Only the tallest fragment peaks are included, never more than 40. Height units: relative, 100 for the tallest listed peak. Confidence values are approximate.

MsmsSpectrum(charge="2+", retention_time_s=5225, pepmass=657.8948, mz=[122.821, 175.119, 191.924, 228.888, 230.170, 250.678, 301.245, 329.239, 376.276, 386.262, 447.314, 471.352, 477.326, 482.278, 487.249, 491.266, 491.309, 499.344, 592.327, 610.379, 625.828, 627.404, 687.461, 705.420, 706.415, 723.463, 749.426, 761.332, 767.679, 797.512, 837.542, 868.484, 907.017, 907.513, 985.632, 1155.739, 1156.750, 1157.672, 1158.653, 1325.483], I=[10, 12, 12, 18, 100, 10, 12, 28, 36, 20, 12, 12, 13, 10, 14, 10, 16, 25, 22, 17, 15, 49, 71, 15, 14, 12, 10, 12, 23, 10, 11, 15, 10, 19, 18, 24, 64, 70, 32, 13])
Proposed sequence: (tmt)-GTGFIYAK(tmt), 90%
Modified residues: a TMT 6/10/11-plex tag on the N-terminus and a TMT 6/10/11-plex tag on K8 | Formula: C57[13C]8H101N11[15N]2O15 | Precursor mass error: +0.1 ppm | Share of listed intensity explained: 25% | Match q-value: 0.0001 | Order taken from the database: G1-F4
Ion assignments:
376.28  y1
447.31  y2
610.38  y3
723.46  y4
592.33  b4
705.42  b5
868.48  b6
230.17  tag ion
Probable second peptide in the scan: (tmt)-VGIQPITK(tmt)/2 at m/z 657.43, with b2 386.26, y2 477.33, b3 499.34, b4 627.40, y4 687.46, b6 837.54, y7 985.63

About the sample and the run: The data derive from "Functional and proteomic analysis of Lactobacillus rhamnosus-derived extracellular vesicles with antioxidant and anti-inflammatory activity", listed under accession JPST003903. The specimen is from Lacticaseibacillus rhamnosus. The sample: strain: BS-Pro-8 (KCTC 15876BP); material: bacterial vesicles (extracellular vesicles and cell-derived vesicles, pooled); method: TMT 6-plex, nano-LC C18, Orbitrap Exploris 480; tmt channels: extracellular vesicles and cell-derived vesicles. Peptides were generated by digestion with trypsin. Fragmentation by HCD.